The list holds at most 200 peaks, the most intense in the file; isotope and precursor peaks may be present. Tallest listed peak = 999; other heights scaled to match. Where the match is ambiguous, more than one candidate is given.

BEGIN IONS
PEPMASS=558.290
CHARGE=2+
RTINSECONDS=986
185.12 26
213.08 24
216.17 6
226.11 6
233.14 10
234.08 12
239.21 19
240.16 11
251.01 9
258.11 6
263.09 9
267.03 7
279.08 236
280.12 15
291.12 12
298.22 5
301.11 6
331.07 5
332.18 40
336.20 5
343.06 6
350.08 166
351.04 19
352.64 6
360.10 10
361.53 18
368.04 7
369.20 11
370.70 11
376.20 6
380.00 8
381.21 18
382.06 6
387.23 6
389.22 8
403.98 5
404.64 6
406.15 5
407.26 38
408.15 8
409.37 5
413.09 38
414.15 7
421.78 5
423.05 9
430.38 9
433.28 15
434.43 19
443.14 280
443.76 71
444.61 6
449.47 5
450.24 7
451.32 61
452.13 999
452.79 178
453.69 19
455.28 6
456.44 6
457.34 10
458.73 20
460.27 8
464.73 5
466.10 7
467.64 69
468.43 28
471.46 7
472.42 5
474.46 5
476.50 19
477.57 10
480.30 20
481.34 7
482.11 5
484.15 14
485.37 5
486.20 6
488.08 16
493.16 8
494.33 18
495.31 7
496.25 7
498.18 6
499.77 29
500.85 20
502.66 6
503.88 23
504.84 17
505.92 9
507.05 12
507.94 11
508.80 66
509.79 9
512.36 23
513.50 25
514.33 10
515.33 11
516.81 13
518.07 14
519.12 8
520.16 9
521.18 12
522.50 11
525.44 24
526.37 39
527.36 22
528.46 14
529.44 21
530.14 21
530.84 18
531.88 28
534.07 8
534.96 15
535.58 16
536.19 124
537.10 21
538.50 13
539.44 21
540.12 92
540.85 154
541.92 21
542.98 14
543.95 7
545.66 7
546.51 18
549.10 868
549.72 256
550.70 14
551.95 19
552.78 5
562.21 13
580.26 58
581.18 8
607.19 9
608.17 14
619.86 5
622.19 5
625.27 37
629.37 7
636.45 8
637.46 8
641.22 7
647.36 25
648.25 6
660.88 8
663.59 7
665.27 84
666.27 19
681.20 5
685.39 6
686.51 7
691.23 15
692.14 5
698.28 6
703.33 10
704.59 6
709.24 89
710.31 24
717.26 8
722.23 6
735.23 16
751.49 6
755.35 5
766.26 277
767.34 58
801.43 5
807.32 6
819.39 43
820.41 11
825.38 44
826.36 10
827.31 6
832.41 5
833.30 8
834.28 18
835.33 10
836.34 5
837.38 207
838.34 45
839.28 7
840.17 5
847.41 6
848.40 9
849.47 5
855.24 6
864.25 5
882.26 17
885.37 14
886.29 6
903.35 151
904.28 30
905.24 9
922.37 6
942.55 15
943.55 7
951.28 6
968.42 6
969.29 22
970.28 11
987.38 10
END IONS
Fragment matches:
y7^2: 452.13
p-H2O^2: 549.10
y7-H2O^2: 443.14
y6: 766.26
y2: 279.08
b7: 837.38
b3: 350.08
y7: 903.35
y4: 536.19
b6: 709.24
y5: 665.27
y8^2: 508.80
b4: 451.32
b5: 580.26
y6 iso1: 767.34
b7 iso1: 838.34
b7-H2O: 819.39
b3-H2O: 332.18
y3: 407.26
y7 iso1: 904.28
a2: 185.12
b2: 213.08
b6 iso1: 710.31
y4 iso1: 537.10
y5 iso1: 666.27
b3 iso1: 351.04
b7-H2O iso1: 820.41
y3 iso1: 408.15
b5 iso1: 581.18
Candidate: VIHTEEKPY
Estimated probability: 0.99
Formula: C51H78N12O16 | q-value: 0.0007 | Precursor neutral mass: 1114.565 Da

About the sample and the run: Sample conditions: run type: standard; material: synthetic tryptic peptide pool. For these measurements the instrument was Orbitrap Fusion ETD and fragmentation was done by CID. Fragment m/z values are accurate only to about 0.5. Material: synthetic peptides.